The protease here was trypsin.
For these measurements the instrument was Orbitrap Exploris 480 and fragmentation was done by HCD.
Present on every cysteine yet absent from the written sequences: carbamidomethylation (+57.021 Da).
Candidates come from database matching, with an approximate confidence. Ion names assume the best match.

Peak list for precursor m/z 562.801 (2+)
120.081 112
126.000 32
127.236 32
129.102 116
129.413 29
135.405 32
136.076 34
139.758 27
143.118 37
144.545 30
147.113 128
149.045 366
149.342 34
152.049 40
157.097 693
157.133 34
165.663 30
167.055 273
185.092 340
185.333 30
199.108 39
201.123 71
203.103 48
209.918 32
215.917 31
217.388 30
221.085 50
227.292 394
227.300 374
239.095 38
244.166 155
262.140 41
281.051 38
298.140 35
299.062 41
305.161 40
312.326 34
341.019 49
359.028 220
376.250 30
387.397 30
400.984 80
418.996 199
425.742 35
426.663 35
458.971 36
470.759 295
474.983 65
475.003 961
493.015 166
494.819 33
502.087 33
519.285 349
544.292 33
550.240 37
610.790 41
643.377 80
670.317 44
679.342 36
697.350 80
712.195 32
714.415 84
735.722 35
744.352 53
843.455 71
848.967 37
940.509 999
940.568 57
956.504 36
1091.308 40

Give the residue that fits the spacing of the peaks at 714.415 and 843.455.
That is a gap of 129.040, so it matches glutamate (E) (residue mass 129.043).

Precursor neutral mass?
1123.587 Da; that is (m/z − 1.00728) times 2.

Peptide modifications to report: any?
The answer is no.

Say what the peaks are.
147.11 -> y1 +K; 244.17 -> y2 +P; 643.38 -> y6; 714.42 -> y7 +A; 843.46 -> y8 +E; 940.51 -> y9 +P; 470.76 -> y9^2; 519.29 -> y10^2 +P; 185.09 -> b2 +SP; 129.10 -> y1-H2O; 157.10 -> a2; 298.14 -> PEA internal

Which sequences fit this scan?
  SPPEAGTQLPK, near certain

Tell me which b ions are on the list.
b2.

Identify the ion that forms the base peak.
The ion observed at m/z 940.509 is y9. It represents the last 9 residues (PEAGTQLPK), charge 1+.

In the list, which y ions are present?
y1, y2, y6, y7, y8, y9 and y10.

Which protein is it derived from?
Protein GPR107 (GPR107, Q5VW38), residues 134 to 144.